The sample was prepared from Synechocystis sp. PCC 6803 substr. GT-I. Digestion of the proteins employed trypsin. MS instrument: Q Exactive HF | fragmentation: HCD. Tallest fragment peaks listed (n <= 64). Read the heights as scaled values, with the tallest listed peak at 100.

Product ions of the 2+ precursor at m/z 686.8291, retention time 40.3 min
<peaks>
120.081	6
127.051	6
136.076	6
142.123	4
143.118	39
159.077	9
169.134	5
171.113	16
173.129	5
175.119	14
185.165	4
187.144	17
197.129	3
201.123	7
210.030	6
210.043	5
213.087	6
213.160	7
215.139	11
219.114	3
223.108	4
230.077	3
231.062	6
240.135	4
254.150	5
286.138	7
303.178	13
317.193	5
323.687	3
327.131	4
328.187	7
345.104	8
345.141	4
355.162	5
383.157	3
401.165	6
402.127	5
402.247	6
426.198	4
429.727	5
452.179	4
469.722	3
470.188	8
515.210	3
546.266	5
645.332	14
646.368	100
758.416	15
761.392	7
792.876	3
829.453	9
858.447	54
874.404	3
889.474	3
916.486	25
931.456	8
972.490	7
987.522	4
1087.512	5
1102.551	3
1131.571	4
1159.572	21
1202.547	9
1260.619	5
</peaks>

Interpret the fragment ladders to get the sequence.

Precursor: m/z 686.8291; charge: 2+; neutral mass: 1371.644 Da.

y-ion series, C-terminus onward, starting at 19.018 (water plus a proton):
y1 175.119: +156.101 = R
y2 303.178: +128.059 = Q
y3 402.247: +99.069 = V
y5 646.368: +244.121 = a gap, perhaps F + P, or L/I + M
y6 761.392: +115.024 = D
y7 858.447: +97.055 = P
y8 972.490: +114.043 = N
y9 1087.512: +115.022 = D
y10 1202.547: +115.035 = D
Difference between MH+ and the last y ion: 170.10 = a gap, perhaps A + V, or G + L/I

b ions, from the N-terminus, starting at a proton (1.007):
b2 171.113: +170.106 = a gap, perhaps A + V, or G + L/I
b3 286.138: +115.025 = D
b4 401.165: +115.027 = D
b5 515.210: +114.045 = N

Result: [170.106 Da]DDNPD[244.121 Da]VQR, incomplete where a mass is shown.

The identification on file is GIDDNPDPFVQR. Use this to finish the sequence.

GI accounts for the 170.106 gap (calc. 170.106).
PF accounts for the 244.121 gap (calc. 244.121).
Peptide mass: 1371.642 Da (calculated).

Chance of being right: 0.99
Peak identities: 120.081 is imm F | 143.118 is a(2) | 171.113 is b(2) | 175.119 is y(1) | 213.087 is internal-PD | 230.077 is internal-DN | 231.062 is internal-DD | 286.138 is b(3) | 303.178 is y(2) | 327.131 is internal-DNP | 345.104 is internal-DDN | 383.157 is b(4)-H2O | 401.165 is b(4) | 402.247 is y(3) | 429.727 is y(7)²⁺ | 515.210 is b(5) | 646.368 is y(5) | 761.392 is y(6) | 858.447 is y(7) | 972.490 is y(8) | 1087.512 is y(9) | 1202.547 is y(10)